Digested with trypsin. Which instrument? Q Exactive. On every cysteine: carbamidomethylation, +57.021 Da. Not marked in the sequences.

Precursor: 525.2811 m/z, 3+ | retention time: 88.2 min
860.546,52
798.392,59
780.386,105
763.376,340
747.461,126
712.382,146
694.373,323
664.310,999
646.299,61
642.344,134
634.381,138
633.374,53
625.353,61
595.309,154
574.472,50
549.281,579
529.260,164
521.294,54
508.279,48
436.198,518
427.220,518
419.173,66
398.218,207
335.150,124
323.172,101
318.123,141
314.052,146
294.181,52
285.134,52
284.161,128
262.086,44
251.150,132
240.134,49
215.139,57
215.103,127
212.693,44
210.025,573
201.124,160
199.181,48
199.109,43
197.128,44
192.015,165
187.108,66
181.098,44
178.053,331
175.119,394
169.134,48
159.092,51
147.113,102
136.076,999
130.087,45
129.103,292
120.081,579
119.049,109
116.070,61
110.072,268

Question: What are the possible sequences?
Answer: VPTLDVSVVDLTCR (99%)

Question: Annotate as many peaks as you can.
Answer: 169.134 (a(2)) | 175.119 (y(1)) | 197.128 (b(2)) | 318.123 (y(2)-NH3) | 335.150 (y(2)) | 419.173 (y(3)-NH3) | 427.220 (internal PTLD) | 436.198 (y(3)) | 508.279 (b(5)-H2O) | 549.281 (y(4)) | 625.353 (b(6)) | 646.299 (y(5)-H2O) | 664.310 (y(5)) | 694.373 (b(7)-H2O) | 712.382 (b(7)) | 763.376 (y(6))